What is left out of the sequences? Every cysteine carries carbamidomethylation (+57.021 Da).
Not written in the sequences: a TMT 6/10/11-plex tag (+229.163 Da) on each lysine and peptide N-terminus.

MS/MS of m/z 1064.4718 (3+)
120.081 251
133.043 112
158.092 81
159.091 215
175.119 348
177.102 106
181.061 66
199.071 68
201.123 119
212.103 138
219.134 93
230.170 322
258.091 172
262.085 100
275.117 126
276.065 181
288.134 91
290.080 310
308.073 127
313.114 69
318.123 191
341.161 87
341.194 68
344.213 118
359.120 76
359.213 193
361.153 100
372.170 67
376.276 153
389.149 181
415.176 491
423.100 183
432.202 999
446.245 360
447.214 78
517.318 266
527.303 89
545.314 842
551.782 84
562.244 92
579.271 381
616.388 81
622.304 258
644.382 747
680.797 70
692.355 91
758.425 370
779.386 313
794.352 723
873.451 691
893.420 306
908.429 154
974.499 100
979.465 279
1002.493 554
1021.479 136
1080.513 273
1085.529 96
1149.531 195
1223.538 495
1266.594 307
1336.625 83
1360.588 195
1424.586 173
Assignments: y1 +R at 175.12, y3 +PC at 432.20, y4 +F at 579.27, y5 +L at 692.36, y6 +S at 779.39, y7 +E at 908.43, y8 +A at 979.47, y9 +T at 1080.51, y10 +W at 1266.59, b1 +E at 359.21, b2 +S at 446.25, b3 +V at 545.31, b4 +V at 644.38, b5 +N at 758.43, b6 +D at 873.45, b7 +E at 1002.49, b8 +M[Oxidation] at 1149.53, b10 +CD at 1424.59, y1-NH3 at 158.09, y2-NH3 at 318.12, y3-NH3 at 415.18, y4-NH3 at 562.24, b3-H2O at 527.30, b8-CH4SO at 1085.53, b10-CH4SO at 1360.59, a3 at 517.32, a4 at 616.39, a7 at 974.50, SL internal at 201.12, PC internal at 258.09, CE-CO internal at 262.09, CD internal at 276.07, WT internal at 288.13, CE internal at 290.08, M[Oxidation]C internal at 308.07, NDE internal at 359.12, CDI internal at 389.15, M[Oxidation]CD internal at 423.10, Imm-F at 120.08, Imm-C(cam) at 133.04, Imm-W at 159.09, cleaved tag at 230.17
ID: ESVVNDEM[Oxidation]CDICEVWTAESLFPCR - 99%
Calculated monoisotopic mass: 3190.3918 Da
Intensity explained: 77%
Bonds covered: 18 of 23
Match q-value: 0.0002
From protein: PHD finger protein 24 (Phf24, A0A8I6GMB9)
Species: Rattus norvegicus

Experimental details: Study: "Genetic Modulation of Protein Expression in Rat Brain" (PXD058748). The biological source of the sample is Rattus norvegicus. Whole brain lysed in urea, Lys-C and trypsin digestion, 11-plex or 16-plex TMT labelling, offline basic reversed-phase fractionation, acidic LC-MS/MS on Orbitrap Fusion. The sample: material: whole brain. Digest: trypsin. Data were collected with HCD fragmentation on Orbitrap Fusion.